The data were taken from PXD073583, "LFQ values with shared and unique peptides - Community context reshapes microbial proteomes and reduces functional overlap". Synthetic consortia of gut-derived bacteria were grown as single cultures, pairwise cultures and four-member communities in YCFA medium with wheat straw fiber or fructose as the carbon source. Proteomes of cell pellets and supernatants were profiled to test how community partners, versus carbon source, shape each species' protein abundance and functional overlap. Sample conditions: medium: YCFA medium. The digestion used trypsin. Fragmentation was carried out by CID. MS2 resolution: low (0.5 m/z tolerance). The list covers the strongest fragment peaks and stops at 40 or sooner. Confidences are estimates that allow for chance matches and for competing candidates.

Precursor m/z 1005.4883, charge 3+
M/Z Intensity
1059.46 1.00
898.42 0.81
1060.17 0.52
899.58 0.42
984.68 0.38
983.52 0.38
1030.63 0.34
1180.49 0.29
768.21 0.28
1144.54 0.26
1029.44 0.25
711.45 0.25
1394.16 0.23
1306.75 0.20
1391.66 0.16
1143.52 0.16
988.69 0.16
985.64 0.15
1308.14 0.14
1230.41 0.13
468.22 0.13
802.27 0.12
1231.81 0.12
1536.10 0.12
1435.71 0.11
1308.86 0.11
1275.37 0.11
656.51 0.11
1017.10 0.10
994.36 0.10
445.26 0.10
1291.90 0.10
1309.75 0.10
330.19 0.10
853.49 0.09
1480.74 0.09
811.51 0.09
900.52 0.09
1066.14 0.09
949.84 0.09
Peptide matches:
1. LNTDIVGGNVPDIILSSYNMPMDSYASK (90%)
Modifications: none
Chemical formula: C131H208N32O45S2
Precursor mass error: +0.6 ppm
Matched intensity: 61%
Bonds covered: 13 of 27
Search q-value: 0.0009
Protein's organism: Butyrivibrio fibrisolvens
Residues whose order the peaks leave open: L1-N2, T3-V6, G7-N9, P11-I14, P21-D23, Y25-K28
Fragment matches:
| m/z | ion |
|---|---|
| 468.22 | y4 |
| 898.42 | y8 |
| 1029.44 | y9 |
| 1143.52 | y10 |
| 1306.75 | y11 |
| 1480.74 | y13 |
| 1066.14 | y19^2+ |
| 1180.49 | y22^2+ |
| 1394.16 | y26^2+ |
| 656.51 | b6 |
| 983.52 | b10 |
| 711.45 | b14^2+ |
| 768.21 | b15^2+ |
| 811.51 | b16^2+ |
| 1059.46 | b20^2+ |
| 1230.41 | b23^2+ |
| 984.68 | b19-H2O^2+ |
| 899.58 | y8 M+1 |